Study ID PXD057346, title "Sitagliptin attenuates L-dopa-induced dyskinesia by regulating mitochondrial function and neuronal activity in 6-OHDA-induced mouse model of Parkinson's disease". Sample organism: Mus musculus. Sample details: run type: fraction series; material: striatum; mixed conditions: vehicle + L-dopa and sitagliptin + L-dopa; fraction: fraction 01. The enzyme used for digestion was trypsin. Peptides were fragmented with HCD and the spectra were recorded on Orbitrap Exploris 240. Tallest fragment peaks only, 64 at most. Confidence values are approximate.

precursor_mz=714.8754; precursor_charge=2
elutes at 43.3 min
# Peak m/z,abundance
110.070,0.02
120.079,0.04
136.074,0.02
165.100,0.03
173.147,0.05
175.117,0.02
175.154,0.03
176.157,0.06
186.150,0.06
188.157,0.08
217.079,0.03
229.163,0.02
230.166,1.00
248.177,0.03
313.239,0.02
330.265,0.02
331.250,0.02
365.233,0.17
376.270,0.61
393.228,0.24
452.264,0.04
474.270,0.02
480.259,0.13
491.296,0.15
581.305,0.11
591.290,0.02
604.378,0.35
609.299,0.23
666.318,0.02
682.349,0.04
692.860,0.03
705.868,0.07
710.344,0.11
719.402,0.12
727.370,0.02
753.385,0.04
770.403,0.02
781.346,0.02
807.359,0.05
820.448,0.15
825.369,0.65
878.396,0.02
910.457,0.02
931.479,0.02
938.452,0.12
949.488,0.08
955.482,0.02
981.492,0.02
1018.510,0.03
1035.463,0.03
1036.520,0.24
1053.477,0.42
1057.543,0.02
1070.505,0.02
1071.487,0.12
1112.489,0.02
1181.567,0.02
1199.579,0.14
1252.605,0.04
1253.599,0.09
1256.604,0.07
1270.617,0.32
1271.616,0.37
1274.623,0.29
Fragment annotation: {"y1": 376.270, "y2": 491.296, "y3": 604.378, "y4": 719.402, "y5": 820.448, "y6": 949.488, "y7": 1036.520, "b1": 393.228, "b2": 480.259, "b3": 609.299, "b4": 710.344, "b5": 825.369, "b6": 938.452, "b7": 1053.477, "y2-17": 474.270, "y6-18": 931.479, "y7-18": 1018.510, "b3-18": 591.290, "b5-18": 807.359, "b7-18": 1035.463, "a1": 365.233, "a2": 452.264, "a3": 581.305, "a4": 682.349, "a6": 910.457, "parent-18(2+)": 705.868, "int. SE": 217.079, "Y immonium": 136.074, "intact tag": 230.166}
Proposed sequence: [TMT6plex]-YSETDLDK[TMT6plex]
Conf.: very strong
Alternative assignments: none found
Modifications: a TMT 6/10/11-plex tag on the N-terminus and a TMT 6/10/11-plex tag on K8
Chemical formula: C57[13C]8H103N11[15N]2O22
Precursor mass error: -13.1 ppm
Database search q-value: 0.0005
Taxon: Mus musculus
Residues the ladder does not order: none